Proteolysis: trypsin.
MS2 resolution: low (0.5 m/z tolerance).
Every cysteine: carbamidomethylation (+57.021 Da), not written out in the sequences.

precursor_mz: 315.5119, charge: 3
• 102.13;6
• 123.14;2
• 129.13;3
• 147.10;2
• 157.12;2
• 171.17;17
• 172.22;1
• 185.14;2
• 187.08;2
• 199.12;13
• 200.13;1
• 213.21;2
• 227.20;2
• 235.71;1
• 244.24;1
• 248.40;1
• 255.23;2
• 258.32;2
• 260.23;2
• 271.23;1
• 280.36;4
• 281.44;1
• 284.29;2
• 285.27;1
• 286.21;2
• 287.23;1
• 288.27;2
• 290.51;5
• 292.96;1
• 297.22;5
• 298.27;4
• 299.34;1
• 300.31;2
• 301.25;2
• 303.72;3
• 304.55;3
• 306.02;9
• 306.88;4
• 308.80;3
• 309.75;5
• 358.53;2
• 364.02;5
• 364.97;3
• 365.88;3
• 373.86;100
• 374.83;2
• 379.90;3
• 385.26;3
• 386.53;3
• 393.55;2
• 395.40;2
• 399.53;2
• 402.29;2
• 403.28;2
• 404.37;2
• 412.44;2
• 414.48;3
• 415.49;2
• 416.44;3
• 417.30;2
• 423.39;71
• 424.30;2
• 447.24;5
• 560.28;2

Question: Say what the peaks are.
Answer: 284.29 = y2 +HK | 447.24 = y3 +Y | 560.28 = y4 +L | 373.86 = y6^2+ +DA | 423.39 = y7^2+ +V | 199.12 = b2 +VV | 385.26 = b4 +DA | 171.17 = a2

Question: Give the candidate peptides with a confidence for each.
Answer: VVDALYHK (0.99)

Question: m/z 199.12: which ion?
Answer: That peak, m/z 199.12, is b2: the first 2 residues (VV), charge 1+.